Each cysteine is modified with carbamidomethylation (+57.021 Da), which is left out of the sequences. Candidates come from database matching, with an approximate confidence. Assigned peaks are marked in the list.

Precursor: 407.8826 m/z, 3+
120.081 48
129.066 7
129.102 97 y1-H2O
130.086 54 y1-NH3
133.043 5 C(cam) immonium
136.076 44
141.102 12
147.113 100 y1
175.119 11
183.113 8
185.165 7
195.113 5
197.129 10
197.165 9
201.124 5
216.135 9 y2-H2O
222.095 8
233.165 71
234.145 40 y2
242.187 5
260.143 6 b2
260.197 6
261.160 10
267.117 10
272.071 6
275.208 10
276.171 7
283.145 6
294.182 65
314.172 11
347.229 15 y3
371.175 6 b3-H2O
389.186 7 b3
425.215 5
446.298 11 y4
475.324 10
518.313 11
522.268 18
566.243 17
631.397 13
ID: KMECQVVLSK, 0.99
Chemical formula: C51H92N14O16S2; Monoisotopic mass: 1220.6257 Da; Precursor mass error: +0.2 ppm; Matched intensity: 44%; Backbone bonds with an ion: 6 of 9; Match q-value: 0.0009; Species: Fusobacterium nucleatum; Stretches of unproven order: K1-M2, C4-V6

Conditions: Material from Fusobacterium nucleatum subsp. nucleatum ATCC 23726 was analysed. Sample conditions: strain: ATCC 23726; material: cells; genome: NZ_CP028109.1. Enzyme used for proteolysis: trypsin. Spectra were acquired by HCD fragmentation; the instrument was Orbitrap Fusion.